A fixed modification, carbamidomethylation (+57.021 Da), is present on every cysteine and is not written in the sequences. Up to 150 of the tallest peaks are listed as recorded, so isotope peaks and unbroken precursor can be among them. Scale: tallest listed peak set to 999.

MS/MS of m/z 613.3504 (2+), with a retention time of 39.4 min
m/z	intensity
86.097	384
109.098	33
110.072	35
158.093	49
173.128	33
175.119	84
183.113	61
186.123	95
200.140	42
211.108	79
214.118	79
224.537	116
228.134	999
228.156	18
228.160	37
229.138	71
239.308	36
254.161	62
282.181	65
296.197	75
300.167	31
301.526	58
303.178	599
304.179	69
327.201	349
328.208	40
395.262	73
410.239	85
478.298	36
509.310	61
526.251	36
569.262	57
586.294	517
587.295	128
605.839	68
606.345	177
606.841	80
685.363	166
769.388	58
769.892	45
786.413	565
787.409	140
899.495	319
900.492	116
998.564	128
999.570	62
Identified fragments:
175.119,y1
303.178,y2
586.294,y5
685.363,y6
786.413,y7
899.495,y8
998.564,y9
228.134,b2
327.201,b3
158.093,y1-NH3
569.262,y5-NH3
769.388,y7-NH3
211.108,b2-NH3
200.140,a2
186.123,int NV-CO
214.118,int NV
86.097,L/I immonium
229.138,b2 13C
304.179,y2 13C
328.208,b3 13C
587.295,y5 13C
900.492,y8 13C
999.570,y9 13C
Interpretation: INVLTVPADQR
Probability: 99%
PTMs: none; Share of listed intensity explained: 78%; Backbone bonds with an ion: 7 of 10; Precursor neutral mass: 1224.686 Da

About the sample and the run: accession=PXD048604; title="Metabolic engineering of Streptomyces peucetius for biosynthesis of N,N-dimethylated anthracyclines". Sampled organism(s): Streptomyces peucetius subsp. caesius. Digestion protease: trypsin. These are HCD spectra acquired on Q Exactive HF.